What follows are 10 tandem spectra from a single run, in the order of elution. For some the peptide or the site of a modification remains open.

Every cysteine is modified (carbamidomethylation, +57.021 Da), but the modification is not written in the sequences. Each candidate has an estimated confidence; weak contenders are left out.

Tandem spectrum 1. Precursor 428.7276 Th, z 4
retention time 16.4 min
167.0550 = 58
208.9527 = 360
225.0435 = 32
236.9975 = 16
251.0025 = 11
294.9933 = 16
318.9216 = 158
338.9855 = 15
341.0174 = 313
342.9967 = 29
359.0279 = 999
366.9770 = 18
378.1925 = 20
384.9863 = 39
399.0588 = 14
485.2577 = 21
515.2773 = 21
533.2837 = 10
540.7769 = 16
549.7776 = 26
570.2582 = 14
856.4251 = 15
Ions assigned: 378.1925 (y6^2), 485.2577 (y8^2), 515.2773 (b5), 540.7769 (y9-18^2), 549.7776 (y9^2), 570.2582 (y4), 856.4251 (y7)
Potential peptides:
- TKEGVVEITGKHEER (prob. 90%)

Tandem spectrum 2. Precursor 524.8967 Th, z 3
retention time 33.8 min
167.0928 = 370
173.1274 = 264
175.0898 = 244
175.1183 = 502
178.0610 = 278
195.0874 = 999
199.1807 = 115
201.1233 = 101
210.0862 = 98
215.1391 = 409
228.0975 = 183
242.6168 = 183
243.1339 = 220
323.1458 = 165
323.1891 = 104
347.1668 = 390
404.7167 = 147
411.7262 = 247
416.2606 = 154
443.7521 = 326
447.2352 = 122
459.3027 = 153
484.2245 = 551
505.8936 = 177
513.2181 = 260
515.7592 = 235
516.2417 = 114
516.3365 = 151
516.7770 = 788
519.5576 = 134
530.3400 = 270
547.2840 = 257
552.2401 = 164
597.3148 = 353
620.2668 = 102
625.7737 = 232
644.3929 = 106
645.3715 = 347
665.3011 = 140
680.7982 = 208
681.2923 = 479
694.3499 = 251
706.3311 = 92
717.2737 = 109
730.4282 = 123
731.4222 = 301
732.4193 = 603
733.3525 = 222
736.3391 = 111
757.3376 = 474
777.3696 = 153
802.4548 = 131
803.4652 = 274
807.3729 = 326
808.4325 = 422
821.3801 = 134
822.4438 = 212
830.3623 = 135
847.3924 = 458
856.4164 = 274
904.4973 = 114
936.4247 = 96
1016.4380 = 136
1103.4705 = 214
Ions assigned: 167.0928 (a2), 175.1183 (y1), 195.0874 (b2), 242.6168 (y4^2), 323.1458 (b3), 347.1668 (y3), 484.2245 (y4), 505.8936 (y12^3), 552.2401 (y9^2), 597.3148 (y5), 625.7737 (y10^2), 680.7982 (y11-18^2), 681.2923 (y11-17^2), 717.2737 (b6), 757.3376 (y6), 856.4164 (y7), 1016.4380 (y8), 1103.4705 (y9)
Potential peptides:
- GHQFSCVCLHGDR (prob. 99%)
Looks chimeric with: ELYDAGVKR, 2+, precursor 525.78. Ions: 243.1339 (b2), 459.3027 (y4), 530.3400 (y5), 645.3715 (y6), 808.4325 (y7)

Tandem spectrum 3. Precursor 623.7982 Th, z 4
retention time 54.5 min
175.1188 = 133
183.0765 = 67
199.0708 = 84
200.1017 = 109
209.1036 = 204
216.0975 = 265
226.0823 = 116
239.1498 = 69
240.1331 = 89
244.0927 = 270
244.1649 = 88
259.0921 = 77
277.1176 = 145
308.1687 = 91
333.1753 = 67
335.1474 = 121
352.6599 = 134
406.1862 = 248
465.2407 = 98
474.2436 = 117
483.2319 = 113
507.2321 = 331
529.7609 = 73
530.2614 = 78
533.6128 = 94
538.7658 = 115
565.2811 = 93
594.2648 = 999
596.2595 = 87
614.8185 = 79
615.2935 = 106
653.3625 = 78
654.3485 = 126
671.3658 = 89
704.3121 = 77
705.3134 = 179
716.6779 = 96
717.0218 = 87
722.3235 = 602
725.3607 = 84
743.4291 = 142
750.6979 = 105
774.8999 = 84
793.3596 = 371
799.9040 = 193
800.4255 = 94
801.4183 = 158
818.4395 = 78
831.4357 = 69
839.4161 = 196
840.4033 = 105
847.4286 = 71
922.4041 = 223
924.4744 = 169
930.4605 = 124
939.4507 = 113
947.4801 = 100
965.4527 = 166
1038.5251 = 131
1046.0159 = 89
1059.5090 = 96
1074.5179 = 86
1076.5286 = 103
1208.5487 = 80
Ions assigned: 216.0975 (a2), 226.0823 (b2-18), 244.0927 (b2), 333.1753 (y3), 483.2319 (y8^2), 596.2595 (y10-17^2), 716.6779 (y20^3), 725.3607 (y12^2), 774.8999 (y13^2), 839.4161 (y14^2), 924.4744 (y16^2), 965.4527 (y8), 1046.0159 (y19^2), 1074.5179 (y20^2), 1208.5487 (y10)
Potential peptides:
- NETGGGEGIEVLKNEPYEKDGEK (prob. 90%)
Looks chimeric with: QKLTAEFEEAQSTACR, 3+, precursor 623.63. Ions: 175.1188 (y1), 335.1474 (y2), 406.1862 (y3), 507.2321 (y4), 594.2648 (y5), 671.3658 (b6), 722.3235 (y6), 793.3596 (y7), 818.4395 (b7), 922.4041 (y8), 947.4801 (b8), 1076.5286 (b9)

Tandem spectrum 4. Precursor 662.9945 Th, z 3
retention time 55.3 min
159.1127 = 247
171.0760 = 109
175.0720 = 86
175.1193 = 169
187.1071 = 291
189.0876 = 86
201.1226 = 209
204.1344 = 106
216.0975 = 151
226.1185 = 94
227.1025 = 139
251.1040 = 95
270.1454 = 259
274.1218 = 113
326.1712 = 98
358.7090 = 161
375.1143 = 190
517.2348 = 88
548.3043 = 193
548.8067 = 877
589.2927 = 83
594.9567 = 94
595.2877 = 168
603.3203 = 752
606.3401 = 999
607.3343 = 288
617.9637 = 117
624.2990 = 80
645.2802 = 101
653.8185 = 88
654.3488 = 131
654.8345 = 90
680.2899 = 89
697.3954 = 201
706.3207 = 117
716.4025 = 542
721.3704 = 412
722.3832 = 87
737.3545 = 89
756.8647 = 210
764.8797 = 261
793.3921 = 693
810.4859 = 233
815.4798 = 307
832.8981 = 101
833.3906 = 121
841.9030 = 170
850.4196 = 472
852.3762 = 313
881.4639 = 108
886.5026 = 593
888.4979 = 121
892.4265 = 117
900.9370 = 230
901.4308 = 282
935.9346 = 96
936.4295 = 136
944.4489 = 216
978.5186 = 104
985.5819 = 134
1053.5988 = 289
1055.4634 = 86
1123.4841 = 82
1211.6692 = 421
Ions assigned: 159.1127 (a2), 171.0760 (internal-ST-18), 175.1193 (y1), 187.1071 (b2), 189.0876 (internal-ST), 216.0975 (internal-TN), 227.1025 (internal-PE), 270.1454 (b3-18), 326.1712 (internal-PEV), 358.7090 (y6^2), 375.1143 (internal-GSDD), 548.8067 (y10-18^2), 603.3203 (y5), 606.3401 (y11^2), 716.4025 (y6), 721.3704 (y13^2), 764.8797 (y14^2), 793.3921 (y15^2), 815.4798 (y7), 841.9030 (y16-17^2), 850.4196 (y16^2), 886.5026 (y8), 892.4265 (y17-17^2), 900.9370 (y17^2), 901.4308 (y17^2+i), 935.9346 (y18-17^2), 936.4295 (y18-17^2+i), 944.4489 (y18^2), 985.5819 (y9), 1211.6692 (y11)
Potential peptides:
- VSTNGSDDPEVAVLGENKR (prob. 99%)

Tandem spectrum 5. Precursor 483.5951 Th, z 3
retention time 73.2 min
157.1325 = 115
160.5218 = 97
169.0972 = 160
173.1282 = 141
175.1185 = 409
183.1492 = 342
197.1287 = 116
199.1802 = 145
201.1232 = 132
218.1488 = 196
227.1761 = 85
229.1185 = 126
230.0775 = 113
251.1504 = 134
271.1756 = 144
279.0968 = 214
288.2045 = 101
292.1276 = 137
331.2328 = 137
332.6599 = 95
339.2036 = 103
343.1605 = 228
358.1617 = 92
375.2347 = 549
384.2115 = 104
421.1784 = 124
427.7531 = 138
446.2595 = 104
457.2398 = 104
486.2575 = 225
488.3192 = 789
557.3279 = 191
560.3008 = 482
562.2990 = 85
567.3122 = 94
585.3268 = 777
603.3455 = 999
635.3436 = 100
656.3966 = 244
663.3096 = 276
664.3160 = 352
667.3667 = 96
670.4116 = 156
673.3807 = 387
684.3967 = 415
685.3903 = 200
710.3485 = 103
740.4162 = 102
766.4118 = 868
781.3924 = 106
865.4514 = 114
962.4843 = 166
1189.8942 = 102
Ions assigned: 201.1232 (y2-17), 218.1488 (y2), 331.2328 (y3), 446.2595 (y4), 560.3008 (y5), 663.3096 (b5), 673.3807 (y6)
Potential peptides:
- NKYQELINDIAK (prob. 90%)
Looks chimeric with: KVEEVVYDLSIR, 3+, precursor 483.93. Ions: 175.1185 (y1), 375.2347 (y3), 486.2575 (b4), 488.3192 (y4), 603.3455 (y5), 962.4843 (b8)

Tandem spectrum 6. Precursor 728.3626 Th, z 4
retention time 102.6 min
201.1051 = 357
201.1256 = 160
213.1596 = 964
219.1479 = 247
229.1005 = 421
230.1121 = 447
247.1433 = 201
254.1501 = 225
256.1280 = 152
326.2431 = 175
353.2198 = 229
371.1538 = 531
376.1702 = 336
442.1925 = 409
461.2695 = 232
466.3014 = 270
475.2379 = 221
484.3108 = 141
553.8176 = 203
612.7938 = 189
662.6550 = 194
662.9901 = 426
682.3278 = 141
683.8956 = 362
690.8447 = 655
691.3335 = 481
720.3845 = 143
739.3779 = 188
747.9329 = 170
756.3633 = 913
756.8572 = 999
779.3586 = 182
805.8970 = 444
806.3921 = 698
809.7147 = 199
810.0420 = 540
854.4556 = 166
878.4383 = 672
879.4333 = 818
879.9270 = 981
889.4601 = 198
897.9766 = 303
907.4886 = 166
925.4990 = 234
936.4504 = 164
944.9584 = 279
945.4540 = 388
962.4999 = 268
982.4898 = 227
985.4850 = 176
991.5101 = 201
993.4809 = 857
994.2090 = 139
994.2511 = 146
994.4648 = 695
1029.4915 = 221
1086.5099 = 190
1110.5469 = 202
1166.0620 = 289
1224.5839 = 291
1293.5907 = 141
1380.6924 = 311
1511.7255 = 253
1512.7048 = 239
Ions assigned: 213.1596 (b2), 256.1280 (internal-SAP), 326.2431 (b3), 371.1538 (internal-PSAD), 376.1702 (internal-PMF), 442.1925 (internal-PSADA), 461.2695 (y4), 466.3014 (b5-18), 475.2379 (internal-PMFV), 484.3108 (b5), 612.7938 (y10^2), 662.6550 (y17^3), 662.9901 (y17^3+i), 682.3278 (y12-17^2), 690.8447 (y12^2), 756.3633 (y13^2), 805.8970 (y14^2), 806.3921 (y14^2+i), 809.7147 (y22^3), 810.0420 (y22^3+i), 854.4556 (b9), 879.4333 (y15^2), 879.9270 (y15^2+i), 907.4886 (b10-18), 925.4990 (b10), 936.4504 (y16-17^2), 944.9584 (y16^2), 945.4540 (y16^2+i), 982.4898 (y8), 993.4809 (y17^2), 1086.5099 (y19^2), 1110.5469 (y9), 1224.5839 (y10), 1380.6924 (y12), 1511.7255 (y13)
Potential peptides:
- VIISAPSADAPMFVMGVNQDKYDNSLK (prob. 99%)

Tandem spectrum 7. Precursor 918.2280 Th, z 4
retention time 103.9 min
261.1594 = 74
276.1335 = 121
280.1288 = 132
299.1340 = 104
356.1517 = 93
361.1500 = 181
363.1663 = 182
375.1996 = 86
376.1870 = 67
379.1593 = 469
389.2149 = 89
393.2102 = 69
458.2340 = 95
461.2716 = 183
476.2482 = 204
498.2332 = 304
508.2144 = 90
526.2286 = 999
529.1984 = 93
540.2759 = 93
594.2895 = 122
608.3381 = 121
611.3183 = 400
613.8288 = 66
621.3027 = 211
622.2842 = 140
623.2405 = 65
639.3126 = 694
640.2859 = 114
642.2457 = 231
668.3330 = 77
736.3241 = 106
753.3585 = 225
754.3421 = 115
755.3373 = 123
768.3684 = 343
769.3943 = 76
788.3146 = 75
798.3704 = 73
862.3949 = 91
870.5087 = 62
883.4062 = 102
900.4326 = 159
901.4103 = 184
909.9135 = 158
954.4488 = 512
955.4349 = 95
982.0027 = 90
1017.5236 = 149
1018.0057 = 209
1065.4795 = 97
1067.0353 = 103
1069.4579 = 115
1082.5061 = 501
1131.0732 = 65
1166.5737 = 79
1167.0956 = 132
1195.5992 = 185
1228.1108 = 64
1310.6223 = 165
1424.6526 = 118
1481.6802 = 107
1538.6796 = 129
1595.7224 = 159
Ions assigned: 276.1335 (y5^2), 389.2149 (y7^2), 870.5087 (b8), 982.0027 (y19^2), 1017.5236 (y20^2), 1067.0353 (y21^2), 1131.0732 (y22^2), 1166.5737 (y23^2)
Potential peptides:
- KQSKPVTTPEEIAQVATISANGDKDIGNIISDAMK (prob. 60%)

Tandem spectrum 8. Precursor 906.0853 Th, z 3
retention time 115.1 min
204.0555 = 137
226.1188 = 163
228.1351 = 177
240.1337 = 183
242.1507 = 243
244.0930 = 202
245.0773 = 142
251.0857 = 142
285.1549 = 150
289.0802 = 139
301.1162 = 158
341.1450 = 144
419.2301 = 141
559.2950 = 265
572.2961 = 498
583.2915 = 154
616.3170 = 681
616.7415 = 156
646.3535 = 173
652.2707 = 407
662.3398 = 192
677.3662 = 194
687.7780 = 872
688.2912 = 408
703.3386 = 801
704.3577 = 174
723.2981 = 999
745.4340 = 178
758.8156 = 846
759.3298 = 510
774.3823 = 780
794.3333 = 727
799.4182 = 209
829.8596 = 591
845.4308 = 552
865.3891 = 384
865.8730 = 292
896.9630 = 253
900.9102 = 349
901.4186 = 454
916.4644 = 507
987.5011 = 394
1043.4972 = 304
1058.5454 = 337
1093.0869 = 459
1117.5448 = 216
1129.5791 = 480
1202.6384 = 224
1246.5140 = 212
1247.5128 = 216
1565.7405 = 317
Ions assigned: 226.1188 (b3), 285.1549 (internal-AAAA), 341.1450 (b4), 559.2950 (y5), 616.3170 (y6), 703.3386 (y7), 774.3823 (y8), 845.4308 (y9), 916.4644 (y10), 987.5011 (y11), 1058.5454 (y12), 1129.5791 (y13)
Potential peptides:
- GPADMASQCWGAAAAAAAAAAAASGGAQQR (prob. 90%)

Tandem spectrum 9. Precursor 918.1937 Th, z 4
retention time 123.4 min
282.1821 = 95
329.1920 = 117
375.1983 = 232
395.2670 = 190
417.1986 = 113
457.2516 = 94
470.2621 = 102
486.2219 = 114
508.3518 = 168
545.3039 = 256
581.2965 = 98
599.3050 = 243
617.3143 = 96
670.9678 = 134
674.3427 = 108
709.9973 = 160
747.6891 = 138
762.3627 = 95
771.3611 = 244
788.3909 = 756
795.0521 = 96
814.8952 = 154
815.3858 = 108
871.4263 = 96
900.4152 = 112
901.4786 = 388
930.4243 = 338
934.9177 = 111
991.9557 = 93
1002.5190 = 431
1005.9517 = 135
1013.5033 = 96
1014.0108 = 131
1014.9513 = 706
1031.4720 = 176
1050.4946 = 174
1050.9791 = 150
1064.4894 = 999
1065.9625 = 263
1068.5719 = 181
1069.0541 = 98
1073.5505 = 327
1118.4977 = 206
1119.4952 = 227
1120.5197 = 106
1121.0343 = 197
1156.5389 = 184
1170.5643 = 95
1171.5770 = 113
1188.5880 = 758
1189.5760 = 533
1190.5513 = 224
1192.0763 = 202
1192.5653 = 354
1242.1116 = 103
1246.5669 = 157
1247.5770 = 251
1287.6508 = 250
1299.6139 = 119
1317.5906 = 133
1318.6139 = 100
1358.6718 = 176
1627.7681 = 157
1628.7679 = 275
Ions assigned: 375.1983 (y3), 545.3039 (y5), 674.3427 (y6), 709.9973 (b21^3), 747.6891 (b22^3), 762.3627 (b6), 771.3611 (b23^3), 788.3909 (y7), 795.0521 (b24^3), 901.4786 (y8), 1002.5190 (y9), 1005.9517 (b20-18^2), 1014.9513 (b20^2), 1064.4894 (b21^2), 1073.5505 (y10), 1121.0343 (b22^2), 1156.5389 (b23^2), 1170.5643 (y11-18), 1171.5770 (y11-17), 1188.5880 (y11), 1189.5760 (b11), 1192.0763 (b24^2), 1287.6508 (y12), 1358.6718 (y13)
Potential peptides:
- MKPEFEGAAEVLHGDADSSGVLAAVDATINEGLAER (prob. 90%)

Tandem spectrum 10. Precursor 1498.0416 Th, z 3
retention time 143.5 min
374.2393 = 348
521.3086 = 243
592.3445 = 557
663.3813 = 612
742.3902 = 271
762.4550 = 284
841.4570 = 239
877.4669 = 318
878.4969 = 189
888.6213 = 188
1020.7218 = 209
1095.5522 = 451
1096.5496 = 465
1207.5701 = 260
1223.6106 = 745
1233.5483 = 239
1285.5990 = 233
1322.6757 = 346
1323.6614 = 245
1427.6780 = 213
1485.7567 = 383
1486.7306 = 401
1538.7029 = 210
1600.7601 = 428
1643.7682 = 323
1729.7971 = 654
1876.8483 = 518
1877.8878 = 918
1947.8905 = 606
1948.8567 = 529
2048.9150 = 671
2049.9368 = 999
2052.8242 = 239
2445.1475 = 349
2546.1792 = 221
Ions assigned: 374.2393 (y3), 521.3086 (y4), 592.3445 (y5), 663.3813 (y6), 742.3902 (b6), 762.4550 (y7), 841.4570 (b7), 877.4669 (y8), 1095.5522 (y10), 1096.5496 (y10+i), 1223.6106 (y11), 1322.6757 (y12), 1485.7567 (y13), 1600.7601 (y14), 1729.7971 (y15), 1876.8483 (y16), 1947.8905 (y17)
Potential peptides:
- LQIQCVVEDDKVGTDMLEEQITAFEDYVQSMDVAAFNKI (prob. 90%)

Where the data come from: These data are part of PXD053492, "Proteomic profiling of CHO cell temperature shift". Taxonomy: Cricetulus griseus. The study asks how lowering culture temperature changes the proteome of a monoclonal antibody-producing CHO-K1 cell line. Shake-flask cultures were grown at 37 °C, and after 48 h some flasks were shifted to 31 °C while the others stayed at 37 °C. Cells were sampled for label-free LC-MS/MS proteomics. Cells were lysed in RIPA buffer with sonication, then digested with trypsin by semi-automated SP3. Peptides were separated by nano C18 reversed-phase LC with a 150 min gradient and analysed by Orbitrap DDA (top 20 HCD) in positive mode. Sample details: strain: CHO-K1 (monoclonal antibody producing); material: cells; medium: SFM-II; treatment: 37 °C (no shift). The protein sample was treated with trypsin for digestion. Instrument used: Orbitrap Eclipse. Fragmentation used: HCD.